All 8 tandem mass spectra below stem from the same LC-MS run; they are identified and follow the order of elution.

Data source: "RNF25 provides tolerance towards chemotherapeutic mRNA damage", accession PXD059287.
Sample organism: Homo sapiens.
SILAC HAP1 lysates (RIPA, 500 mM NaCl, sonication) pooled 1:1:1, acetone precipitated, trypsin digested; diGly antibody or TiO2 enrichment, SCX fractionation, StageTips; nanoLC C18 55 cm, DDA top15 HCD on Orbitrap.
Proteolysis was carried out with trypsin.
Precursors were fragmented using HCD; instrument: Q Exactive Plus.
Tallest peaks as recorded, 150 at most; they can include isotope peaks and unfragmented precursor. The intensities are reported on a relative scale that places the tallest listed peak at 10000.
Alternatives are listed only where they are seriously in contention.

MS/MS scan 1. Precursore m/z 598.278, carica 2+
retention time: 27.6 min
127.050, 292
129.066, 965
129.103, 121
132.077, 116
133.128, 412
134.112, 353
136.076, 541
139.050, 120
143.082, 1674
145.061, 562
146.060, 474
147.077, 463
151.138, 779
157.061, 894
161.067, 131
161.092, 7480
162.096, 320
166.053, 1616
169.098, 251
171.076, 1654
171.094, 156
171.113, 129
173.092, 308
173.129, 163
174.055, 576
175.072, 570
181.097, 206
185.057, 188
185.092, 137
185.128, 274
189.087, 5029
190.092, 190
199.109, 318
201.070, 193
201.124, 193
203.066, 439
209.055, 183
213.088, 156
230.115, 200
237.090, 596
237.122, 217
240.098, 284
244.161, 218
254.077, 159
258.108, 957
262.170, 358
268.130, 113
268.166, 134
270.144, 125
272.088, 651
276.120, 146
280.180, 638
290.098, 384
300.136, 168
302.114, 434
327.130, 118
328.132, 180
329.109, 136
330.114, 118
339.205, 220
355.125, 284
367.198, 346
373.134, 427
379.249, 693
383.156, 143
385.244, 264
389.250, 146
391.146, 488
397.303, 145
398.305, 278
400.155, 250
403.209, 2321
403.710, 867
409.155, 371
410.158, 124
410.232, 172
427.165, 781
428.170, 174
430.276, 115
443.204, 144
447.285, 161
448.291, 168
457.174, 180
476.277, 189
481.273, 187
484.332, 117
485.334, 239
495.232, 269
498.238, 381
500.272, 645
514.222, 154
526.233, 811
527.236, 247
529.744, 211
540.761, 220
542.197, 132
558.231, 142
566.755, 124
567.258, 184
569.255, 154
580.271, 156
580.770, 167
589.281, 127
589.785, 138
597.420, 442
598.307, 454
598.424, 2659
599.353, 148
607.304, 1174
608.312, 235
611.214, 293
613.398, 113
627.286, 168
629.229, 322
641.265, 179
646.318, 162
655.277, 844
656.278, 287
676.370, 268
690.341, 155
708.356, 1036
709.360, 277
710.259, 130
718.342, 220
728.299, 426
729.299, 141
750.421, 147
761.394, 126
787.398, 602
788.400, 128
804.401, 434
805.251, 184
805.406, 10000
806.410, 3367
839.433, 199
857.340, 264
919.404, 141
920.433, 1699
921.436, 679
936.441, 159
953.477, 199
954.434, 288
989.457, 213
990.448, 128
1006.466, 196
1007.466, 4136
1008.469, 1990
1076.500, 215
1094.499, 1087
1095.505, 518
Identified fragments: y1 151.138 | y2 280.180 | y3 379.249 | y4 607.304 | y5 708.356 | y6 805.406 | y6^2+ 403.209 | y7 920.433 | y8 1007.466 | y9 1094.499 | b2 189.087 | b3 276.120 | b4 391.146 | y1-H2O 133.128 | y1-NH3 134.112 | y2-H2O 262.170 | y5-H2O 690.341 | y6-H2O 787.398 | y8-H2O 989.457 | y8-H2O^2+ 495.232 | b2-H2O 171.076 | b3-H2O 258.108 | b4-H2O 373.134 | a2 161.092 | SS-CO internal 147.077 | SS-H2O internal 157.061 | PT-CO internal 171.113 | SS internal 175.072 | PT-H2O internal 181.097 | SD-H2O internal 185.057 | DP-CO internal 185.092 | PT internal 199.109 | SD internal 203.066 | DP internal 213.088 | SSD-H2O internal 272.088 | SSD internal 290.098 | C[+125.0477]V-CO internal 300.136 | TC[+125.0477]-CO internal 302.114 | C[+125.0477]V internal 328.132 | TC[+125.0477] internal 330.114 | PTC[+125.0477]-H2O internal 409.155 | PTC[+125.0477] internal 427.165 | C[+125.0477]VE internal 457.174 | PTC[+125.0477]V internal 526.233 | PTC[+125.0477]VE internal 655.277 | a2 iso1 162.096 | b2 iso1 190.092 | y6^2+ iso1 403.710 | PTC[+125.0477]-H2O internal iso1 410.158 | PTC[+125.0477] internal iso1 428.170 | PTC[+125.0477]V internal iso1 527.236 | y4 iso1 608.312 | PTC[+125.0477]VE internal iso1 656.278 | y5 iso1 709.360 | y6-H2O iso1 788.400 | y6 iso1 806.410 | y7 iso1 921.436 | y8 iso1 1008.469 | y9 iso1 1095.505
Sequence: TSSDPTC[+125.0477]VEK[+4.0251] (confidence 0.90)

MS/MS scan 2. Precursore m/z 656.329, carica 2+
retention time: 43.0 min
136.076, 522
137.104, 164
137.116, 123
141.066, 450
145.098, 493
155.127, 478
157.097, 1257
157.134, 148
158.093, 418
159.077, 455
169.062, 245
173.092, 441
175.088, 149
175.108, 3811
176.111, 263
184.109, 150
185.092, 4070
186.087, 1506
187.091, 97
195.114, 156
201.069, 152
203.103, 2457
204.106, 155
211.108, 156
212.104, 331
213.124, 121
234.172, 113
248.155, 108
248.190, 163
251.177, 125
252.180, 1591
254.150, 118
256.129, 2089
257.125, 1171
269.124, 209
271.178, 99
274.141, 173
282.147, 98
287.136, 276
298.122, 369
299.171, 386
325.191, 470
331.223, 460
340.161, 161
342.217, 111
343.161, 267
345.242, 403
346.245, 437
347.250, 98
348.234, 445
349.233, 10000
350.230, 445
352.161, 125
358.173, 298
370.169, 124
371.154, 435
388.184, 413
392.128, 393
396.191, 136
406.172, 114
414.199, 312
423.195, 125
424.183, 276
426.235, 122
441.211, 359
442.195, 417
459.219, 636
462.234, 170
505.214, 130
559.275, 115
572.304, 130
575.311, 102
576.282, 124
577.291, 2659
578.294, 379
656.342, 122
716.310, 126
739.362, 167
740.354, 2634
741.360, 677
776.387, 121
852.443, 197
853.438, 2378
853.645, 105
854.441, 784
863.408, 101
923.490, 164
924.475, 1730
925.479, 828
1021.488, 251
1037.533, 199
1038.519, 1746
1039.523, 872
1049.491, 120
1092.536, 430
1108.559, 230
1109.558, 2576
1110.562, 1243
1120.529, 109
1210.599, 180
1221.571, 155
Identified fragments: y1 155.127 | y2 252.180 | y3 349.233 | y4 577.291 | y5 740.354 | y6 853.438 | y7 924.475 | y8 1038.519 | y9 1109.558 | y10 1210.599 | b2 203.103 | b3 274.141 | b4 388.184 | b5 459.219 | b6 572.304 | y1-H2O 137.116 | y2-H2O 234.172 | y3-H2O 331.223 | y8-NH3 1021.488 | y9-NH3 1092.536 | b2-H2O 185.092 | b3-H2O 256.129 | b4-H2O 370.169 | b4-NH3 371.154 | b5-H2O 441.211 | b5-NH3 442.195 | a2 175.108 | TA-CO internal 145.098 | AN-CO internal 158.093 | TA internal 173.092 | AN internal 186.087 | PP internal 195.114 | ANA internal 257.125 | TAN-H2O internal 269.124 | TAN internal 287.136 | NAI internal 299.171 | TANA internal 358.173 | YC[+125.0477] internal 392.128 | NAIY internal 462.234 | IYC[+125.0477] internal 505.214 | imm(Y) 136.076 | a2 iso1 176.111 | AN internal iso1 187.091 | b2 iso1 204.106 | y4 iso1 578.294 | y5 iso1 741.360 | y6 iso1 854.441 | y7 iso1 925.479 | y8 iso1 1039.523 | y9 iso1 1110.562
Sequence: TTANAIYC[+125.0477]PPK[+8.0142] (confidence 0.90)

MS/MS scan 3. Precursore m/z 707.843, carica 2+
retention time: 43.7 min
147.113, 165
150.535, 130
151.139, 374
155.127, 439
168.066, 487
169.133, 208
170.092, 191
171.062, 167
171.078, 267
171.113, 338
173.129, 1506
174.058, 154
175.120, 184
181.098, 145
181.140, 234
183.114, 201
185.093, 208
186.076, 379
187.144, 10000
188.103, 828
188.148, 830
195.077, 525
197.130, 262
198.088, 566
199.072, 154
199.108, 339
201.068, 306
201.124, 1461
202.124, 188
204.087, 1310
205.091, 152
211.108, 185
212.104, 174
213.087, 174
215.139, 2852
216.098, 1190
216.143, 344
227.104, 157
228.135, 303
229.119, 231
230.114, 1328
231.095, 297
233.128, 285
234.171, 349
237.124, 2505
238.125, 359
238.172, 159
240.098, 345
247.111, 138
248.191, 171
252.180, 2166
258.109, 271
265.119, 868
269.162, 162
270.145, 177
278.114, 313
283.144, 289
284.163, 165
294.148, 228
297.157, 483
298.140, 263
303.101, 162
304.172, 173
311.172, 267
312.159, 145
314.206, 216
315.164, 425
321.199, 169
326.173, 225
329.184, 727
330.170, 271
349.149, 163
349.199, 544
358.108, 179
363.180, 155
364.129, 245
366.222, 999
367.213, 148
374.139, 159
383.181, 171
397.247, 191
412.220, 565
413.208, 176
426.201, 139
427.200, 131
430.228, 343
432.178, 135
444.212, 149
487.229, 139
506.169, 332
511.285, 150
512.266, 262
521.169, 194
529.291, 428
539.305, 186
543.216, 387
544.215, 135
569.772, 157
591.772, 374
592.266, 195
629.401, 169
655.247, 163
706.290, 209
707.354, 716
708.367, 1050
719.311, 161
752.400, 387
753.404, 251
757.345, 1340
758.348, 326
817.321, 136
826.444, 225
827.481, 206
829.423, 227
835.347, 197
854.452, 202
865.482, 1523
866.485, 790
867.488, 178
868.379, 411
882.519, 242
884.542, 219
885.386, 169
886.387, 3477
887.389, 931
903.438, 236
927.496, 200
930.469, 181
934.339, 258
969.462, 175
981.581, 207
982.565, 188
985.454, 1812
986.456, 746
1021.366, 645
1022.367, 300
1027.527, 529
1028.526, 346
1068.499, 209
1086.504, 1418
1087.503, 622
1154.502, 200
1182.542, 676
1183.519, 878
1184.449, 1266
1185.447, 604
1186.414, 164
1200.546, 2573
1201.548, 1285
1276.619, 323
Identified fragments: y1 155.127 | y2 252.180 | y3 366.222 | y5 757.345 | y7 985.454 | y8 1086.504 | y9 1200.546 | b2 215.139 | b3 329.184 | b4 430.228 | y2-H2O 234.171 | y3-NH3 349.199 | y8-H2O 1068.499 | y9-H2O 1182.542 | y9-NH3 1183.519 | y9-H2O^2+ 591.772 | y9-NH3^2+ 592.266 | b2-H2O 197.130 | b3-H2O 311.172 | b3-NH3 312.159 | b4-H2O 412.220 | b4-NH3 413.208 | b5-H2O 511.285 | b7-H2O 868.379 | a2 187.144 | TV-CO internal 173.129 | TV-H2O internal 183.114 | NT-CO internal 188.103 | NT-H2O internal 198.088 | TV internal 201.124 | VE-H2O internal 211.108 | NP internal 212.104 | NT internal 216.098 | LN internal 228.135 | VE internal 229.119 | YN internal 278.114 | NTV-H2O internal 297.157 | NTV internal 315.164 | EC[+125.0477] internal 358.108 | NTVE internal 444.212 | C[+125.0477]YN internal 506.169 | EC[+125.0477]Y internal 521.169 | a2 iso1 188.148 | b2 iso1 216.143 | y5 iso1 758.348 | y7 iso1 986.456 | y8 iso1 1087.503 | y9 iso1 1201.548
Sequence: TLNTVEC[+125.0477]YNPK[+8.0142] (confidence 0.90)

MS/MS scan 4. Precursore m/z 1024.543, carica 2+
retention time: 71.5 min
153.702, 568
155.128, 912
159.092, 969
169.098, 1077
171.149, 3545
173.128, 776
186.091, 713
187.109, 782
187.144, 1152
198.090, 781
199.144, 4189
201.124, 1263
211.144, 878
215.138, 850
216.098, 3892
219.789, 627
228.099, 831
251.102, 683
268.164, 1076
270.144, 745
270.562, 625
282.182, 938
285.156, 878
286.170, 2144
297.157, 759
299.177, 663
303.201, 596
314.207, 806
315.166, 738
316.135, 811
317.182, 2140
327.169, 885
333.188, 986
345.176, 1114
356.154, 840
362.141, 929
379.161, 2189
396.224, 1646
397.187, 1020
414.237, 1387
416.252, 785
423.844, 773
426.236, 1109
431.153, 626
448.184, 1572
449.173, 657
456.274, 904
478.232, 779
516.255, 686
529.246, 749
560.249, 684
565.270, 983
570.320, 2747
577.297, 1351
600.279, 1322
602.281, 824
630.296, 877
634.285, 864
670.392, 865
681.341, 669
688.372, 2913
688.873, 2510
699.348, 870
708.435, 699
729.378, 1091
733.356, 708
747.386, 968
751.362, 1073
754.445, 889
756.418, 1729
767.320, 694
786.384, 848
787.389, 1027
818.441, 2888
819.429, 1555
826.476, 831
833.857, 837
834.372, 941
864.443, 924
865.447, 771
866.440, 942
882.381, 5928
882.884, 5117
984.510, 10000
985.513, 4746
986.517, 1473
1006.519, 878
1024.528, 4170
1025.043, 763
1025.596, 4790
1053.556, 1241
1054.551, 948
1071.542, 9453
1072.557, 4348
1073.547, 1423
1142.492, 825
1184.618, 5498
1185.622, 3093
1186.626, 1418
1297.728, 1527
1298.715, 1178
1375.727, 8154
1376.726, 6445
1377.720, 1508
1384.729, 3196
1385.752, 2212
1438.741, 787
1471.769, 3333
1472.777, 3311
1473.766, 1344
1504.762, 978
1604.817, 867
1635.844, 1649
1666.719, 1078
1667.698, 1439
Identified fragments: y1 155.128 | y2 286.170 | y4 456.274 | y5 570.320 | y7 756.418 | y9 984.510 | y10 1071.542 | y11 1184.618 | y12 1297.728 | y13 1384.729 | y14 1471.769 | b2 199.144 | b4 414.237 | b5 577.297 | b7 751.362 | b8 864.443 | b3-H2O 268.164 | b4-H2O 396.224 | b7-H2O 733.356 | a2 171.149 | VNA internal 285.156 | VSQ-H2O internal 297.157 | SLL internal 314.207 | VSQ internal 315.166 | SPM internal 316.135 | SQY internal 379.161 | VSQY internal 478.232 | PMSVN internal 529.246 | PMSVNA internal 600.279 | b8 iso1 865.447 | y9 iso1 985.513 | y9 iso2 986.517 | y11 iso1 1185.622 | y11 iso2 1186.626 | y14 iso1 1472.777
Sequence: VVSQYSSLLSPMSVNAVMK(+8.01) (confidence 0.99)
Share of listed intensity explained: 41%

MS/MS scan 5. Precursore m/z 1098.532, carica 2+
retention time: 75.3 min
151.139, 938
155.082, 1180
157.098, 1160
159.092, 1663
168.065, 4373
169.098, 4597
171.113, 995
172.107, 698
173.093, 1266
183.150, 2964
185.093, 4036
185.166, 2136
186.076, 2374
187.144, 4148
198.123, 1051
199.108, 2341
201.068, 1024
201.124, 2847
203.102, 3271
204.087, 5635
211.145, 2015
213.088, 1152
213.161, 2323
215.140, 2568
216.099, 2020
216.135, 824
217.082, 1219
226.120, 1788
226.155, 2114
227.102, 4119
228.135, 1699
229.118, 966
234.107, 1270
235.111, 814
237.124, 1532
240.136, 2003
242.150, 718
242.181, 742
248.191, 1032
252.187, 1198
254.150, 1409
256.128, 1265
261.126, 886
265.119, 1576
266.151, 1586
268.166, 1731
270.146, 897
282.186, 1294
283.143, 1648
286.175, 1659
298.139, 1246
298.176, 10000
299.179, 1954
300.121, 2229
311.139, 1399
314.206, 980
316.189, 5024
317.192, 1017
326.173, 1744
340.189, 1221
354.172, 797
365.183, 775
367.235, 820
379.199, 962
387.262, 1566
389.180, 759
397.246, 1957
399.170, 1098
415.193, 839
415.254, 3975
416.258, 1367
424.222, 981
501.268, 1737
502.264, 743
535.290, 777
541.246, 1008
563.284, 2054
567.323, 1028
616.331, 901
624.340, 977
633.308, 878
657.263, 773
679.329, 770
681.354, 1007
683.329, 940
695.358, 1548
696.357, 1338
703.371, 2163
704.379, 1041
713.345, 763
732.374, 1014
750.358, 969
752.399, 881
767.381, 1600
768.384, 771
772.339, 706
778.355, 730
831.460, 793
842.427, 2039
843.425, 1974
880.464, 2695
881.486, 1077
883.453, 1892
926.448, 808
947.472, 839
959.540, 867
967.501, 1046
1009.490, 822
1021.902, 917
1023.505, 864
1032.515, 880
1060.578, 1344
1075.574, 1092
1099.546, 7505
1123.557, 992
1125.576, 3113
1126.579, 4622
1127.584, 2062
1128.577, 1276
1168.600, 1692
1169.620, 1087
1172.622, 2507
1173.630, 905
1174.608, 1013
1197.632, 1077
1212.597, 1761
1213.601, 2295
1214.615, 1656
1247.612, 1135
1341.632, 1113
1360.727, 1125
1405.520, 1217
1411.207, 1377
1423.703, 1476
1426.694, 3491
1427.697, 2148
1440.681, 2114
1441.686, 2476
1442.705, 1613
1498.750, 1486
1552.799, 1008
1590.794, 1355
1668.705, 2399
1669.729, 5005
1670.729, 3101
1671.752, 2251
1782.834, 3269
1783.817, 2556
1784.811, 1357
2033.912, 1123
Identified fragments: y1 151.139 | y2 252.187 | y6 695.358 | y7 842.427 | y10 1125.576 | y10^2+ 563.284 | y11 1212.597 | y12 1440.681 | y13 1668.705 | b2 203.102 | b3 316.189 | b4 415.254 | b2-H2O 185.093 | b3-H2O 298.176 | b4-H2O 397.246 | a4 387.262 | b3-H2O iso1 299.179 | b3 iso1 317.192 | b4 iso1 416.258 | y6 iso1 696.357 | y7 iso1 843.425 | y11 iso1 1213.601 | y11 iso2 1214.615 | y12 iso1 1441.686
Sequence: TTIVIC[+125.0477]C[+125.0477]SPSVFNEAETK[+4.0251] (confidence 0.90)

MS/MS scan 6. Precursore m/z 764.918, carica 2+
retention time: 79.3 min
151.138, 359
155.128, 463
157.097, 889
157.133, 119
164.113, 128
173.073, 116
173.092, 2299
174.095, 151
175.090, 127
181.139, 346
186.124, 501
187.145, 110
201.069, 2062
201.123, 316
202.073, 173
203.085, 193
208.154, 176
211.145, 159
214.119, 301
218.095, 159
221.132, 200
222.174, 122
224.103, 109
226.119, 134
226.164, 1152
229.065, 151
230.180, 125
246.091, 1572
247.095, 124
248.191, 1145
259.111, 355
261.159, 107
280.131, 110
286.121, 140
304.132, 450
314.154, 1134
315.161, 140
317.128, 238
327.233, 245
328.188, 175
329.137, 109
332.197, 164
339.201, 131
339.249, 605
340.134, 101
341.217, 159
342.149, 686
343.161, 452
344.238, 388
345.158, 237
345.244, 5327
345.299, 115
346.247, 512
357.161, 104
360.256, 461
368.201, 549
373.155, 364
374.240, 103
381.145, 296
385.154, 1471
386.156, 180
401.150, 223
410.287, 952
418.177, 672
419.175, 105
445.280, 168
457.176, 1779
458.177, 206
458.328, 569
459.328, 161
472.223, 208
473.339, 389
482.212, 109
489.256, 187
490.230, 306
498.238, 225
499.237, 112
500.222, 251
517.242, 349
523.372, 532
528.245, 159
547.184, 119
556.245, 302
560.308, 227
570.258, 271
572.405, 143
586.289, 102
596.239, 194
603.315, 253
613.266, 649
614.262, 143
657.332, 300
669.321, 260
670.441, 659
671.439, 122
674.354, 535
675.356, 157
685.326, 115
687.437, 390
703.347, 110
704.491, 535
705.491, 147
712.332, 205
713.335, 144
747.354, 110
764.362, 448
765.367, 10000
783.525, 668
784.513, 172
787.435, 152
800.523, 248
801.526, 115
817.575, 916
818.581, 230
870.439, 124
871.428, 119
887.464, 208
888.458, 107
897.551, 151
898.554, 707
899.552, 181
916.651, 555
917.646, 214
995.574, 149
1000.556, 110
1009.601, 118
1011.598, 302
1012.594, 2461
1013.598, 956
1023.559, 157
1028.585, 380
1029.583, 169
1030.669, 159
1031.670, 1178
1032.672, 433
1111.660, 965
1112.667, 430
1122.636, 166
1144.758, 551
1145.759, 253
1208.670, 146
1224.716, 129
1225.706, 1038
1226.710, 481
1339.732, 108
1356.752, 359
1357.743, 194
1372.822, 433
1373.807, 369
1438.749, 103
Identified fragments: y1 155.128 | y2 226.164 | y3 339.249 | y4 410.287 | y5 523.372 | y6 670.441 | y7 783.525 | y8 898.554 | y9 1012.594 | y10 1111.660 | y11 1225.706 | y12 1356.752 | b2 173.092 | b3 304.132 | b4 418.177 | b5 517.242 | y2-H2O 208.154 | y9-NH3 995.574 | y11-NH3 1208.670 | y12-NH3 1339.732 | b3-H2O 286.121 | b4-NH3 401.150 | b5-NH3 500.222 | AMN internal 317.128 | FLA internal 332.197 | NDL internal 343.161 | MNV internal 345.158 | LFLA internal 445.280 | NDLF internal 490.230 | b2 iso1 174.095 | y6 iso1 671.439 | y8 iso1 899.552 | y9 iso1 1013.598 | y10 iso1 1112.667 | y11 iso1 1226.710
Sequence: TAMNVNDLFLAIAK(+8.01) (confidence 0.99)
Share of listed intensity explained: 27%

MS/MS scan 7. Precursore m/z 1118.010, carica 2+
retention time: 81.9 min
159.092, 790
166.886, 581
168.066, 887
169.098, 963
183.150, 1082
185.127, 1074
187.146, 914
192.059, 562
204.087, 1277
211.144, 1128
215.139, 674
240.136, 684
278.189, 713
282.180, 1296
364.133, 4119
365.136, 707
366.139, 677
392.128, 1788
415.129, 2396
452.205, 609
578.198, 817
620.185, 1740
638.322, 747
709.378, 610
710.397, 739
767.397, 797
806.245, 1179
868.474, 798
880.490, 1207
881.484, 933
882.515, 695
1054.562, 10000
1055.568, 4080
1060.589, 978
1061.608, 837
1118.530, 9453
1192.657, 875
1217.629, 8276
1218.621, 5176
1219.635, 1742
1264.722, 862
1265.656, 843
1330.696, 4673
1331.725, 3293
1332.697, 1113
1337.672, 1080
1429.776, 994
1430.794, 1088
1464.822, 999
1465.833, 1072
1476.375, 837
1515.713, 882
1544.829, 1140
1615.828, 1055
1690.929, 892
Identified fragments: y1 185.127 | y10 1054.562 | y11 1217.629 | y12 1330.696 | y13 1429.776 | y14 1544.829 | y15 1615.828 | b2 392.128 | b3 620.185 | b5 806.245 | a2 364.133 | C[+125.0477]AD internal 415.129 | a2 iso1 365.136 | y10 iso1 1055.568
Sequence: C[+125.0477]YC[+125.0477]ADVIYPMAVVATAER[+10.0083] (confidence 0.90)

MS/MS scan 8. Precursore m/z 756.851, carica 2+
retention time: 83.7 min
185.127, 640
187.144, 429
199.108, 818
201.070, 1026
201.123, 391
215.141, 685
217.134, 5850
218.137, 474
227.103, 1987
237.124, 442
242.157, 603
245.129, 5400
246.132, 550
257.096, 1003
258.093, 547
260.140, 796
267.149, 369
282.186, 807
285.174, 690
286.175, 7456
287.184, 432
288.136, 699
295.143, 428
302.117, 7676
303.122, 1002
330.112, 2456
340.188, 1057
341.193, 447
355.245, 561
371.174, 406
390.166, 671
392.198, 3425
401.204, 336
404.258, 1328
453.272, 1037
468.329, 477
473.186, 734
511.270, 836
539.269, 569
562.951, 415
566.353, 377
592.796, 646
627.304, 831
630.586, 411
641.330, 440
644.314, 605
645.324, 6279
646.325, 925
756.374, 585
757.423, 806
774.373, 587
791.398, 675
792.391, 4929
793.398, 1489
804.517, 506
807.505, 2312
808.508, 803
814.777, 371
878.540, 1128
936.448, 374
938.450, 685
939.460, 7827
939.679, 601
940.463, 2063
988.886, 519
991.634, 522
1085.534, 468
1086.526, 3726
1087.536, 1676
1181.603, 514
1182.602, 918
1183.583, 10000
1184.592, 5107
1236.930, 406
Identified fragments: y1 185.127 | y2 286.175 | y3 401.204 | y5 645.324 | y6 792.391 | y7 939.460 | y8 1086.526 | y9 1183.583 | b2 330.112 | a2 302.117 | PF-CO internal 217.134 | PF internal 245.129 | FF-CO internal 267.149 | FF internal 295.143 | PFF internal 392.198 | C[+125.0477]PF internal 473.186 | PFFF internal 539.269 | PF-CO internal iso1 218.137 | PF internal iso1 246.132 | a2 iso1 303.122 | y5 iso1 646.325 | y6 iso1 793.398 | y7 iso1 940.463 | y8 iso1 1087.536 | y9 iso1 1184.592
Sequence: TC[+125.0477]PFFFPFDTR[+10.0083] (confidence 0.90)